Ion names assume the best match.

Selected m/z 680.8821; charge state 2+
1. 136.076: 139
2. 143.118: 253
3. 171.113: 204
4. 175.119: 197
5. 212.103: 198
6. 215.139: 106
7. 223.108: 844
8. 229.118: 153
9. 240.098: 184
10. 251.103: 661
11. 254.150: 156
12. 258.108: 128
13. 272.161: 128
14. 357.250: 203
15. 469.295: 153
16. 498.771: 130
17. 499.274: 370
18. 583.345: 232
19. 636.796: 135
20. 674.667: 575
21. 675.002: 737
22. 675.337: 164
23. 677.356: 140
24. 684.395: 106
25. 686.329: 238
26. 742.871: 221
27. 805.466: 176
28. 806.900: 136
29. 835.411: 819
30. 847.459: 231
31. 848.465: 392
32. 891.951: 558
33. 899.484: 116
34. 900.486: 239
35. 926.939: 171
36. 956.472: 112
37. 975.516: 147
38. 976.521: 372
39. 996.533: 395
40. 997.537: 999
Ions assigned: 175.119 -> y1, 677.356 -> y7, 847.459 -> y9, 975.516 -> y10, 171.113 -> b2, 272.161 -> b3, 254.150 -> b3-H2O, 143.118 -> a2, 848.465 -> y9 isotope, 976.521 -> y10 isotope
Best hit: VATIQGLSGTGSLR isolated at M+1
Estimated confidence: fairly confident
Also possible: none
Elemental formula: C57H102N18O20
Neutral mass: 1359.750 Da (M+1 peak)
Order not fixed by the main ion series: V1-A2, G6-L7, S8-L13
Probably mixed in: SYLPSQTPEPLK, 2+, precursor 680.36. Ions: 251.103 -> b2, 357.250 -> y3, 583.345 -> y5, 684.395 -> y6, 899.484 -> y8, 996.533 -> y9

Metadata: Sampled organism(s): Arabidopsis thaliana. The sample: genotype: DCS3 overexpression (HA tag); treatment: immunoprecipitation bait DCS3 (HA tag). Digestion enzyme: trypsin. Instrument: Orbitrap Fusion, HCD.